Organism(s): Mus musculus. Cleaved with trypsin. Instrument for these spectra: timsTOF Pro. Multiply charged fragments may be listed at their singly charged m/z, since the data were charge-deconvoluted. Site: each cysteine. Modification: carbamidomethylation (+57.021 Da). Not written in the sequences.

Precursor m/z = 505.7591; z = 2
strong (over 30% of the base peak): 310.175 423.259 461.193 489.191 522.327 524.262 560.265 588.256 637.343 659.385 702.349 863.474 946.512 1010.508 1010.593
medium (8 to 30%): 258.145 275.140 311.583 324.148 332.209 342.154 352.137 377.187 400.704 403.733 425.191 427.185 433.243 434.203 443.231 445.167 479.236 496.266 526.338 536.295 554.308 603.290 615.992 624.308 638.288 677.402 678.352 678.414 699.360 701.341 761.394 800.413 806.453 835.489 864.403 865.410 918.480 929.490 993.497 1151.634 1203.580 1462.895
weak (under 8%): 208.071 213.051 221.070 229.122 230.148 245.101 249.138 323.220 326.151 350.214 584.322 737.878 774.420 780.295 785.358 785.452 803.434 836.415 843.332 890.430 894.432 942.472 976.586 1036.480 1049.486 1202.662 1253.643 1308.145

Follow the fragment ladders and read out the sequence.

Given a precursor m/z of 505.7591 and a charge of 2+, the neutral mass equals 1009.504 Da.

y-ion ladder, read starting at the C-terminus, from H2O plus a proton (19.018):
y2 310.175: +291.157 = possibly K + Y (order not shown)
y3 423.259: +113.084 = L/I
y4 522.327: +99.068 = V
y5 659.385: +137.058 = H
y6 806.453: +147.068 = F
y7 863.474: +57.021 = G
Remaining mass between the last y ion and MH+: 147.04 = M(+15.99)

For the b series, read from the N-terminus and start from a proton (1.007):
b? 489.191: +488.184 = a gap (residues unknown)
b? 588.256: +99.065 = V
b? 701.341: +113.085 = L/I
b? 864.403: +163.062 = Y
The whole peptide (MH+ - H2O) lies 128.10 above the last b ion, matching K

The matched peptide is M(+15.99)GFHVIYK, calculated mass 1009.506 Da. The masses do not tell L from I, so that choice is not read from the ladders.

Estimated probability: 0.99
Annotated peaks:
310.175	y2
423.259	y3
522.327	y4
659.385	y5
806.453	y6
403.733	y6 2+
863.474	y7
489.191	b4
245.101	b4 2+
588.256	b5
701.341	b6
864.403	b7
425.191	b4-CH4SO
524.262	b5-CH4SO
637.343	b6-CH4SO
461.193	a4
560.265	a5
836.415	a7
1010.508	precursor
342.154	int GFH
350.214	int HVI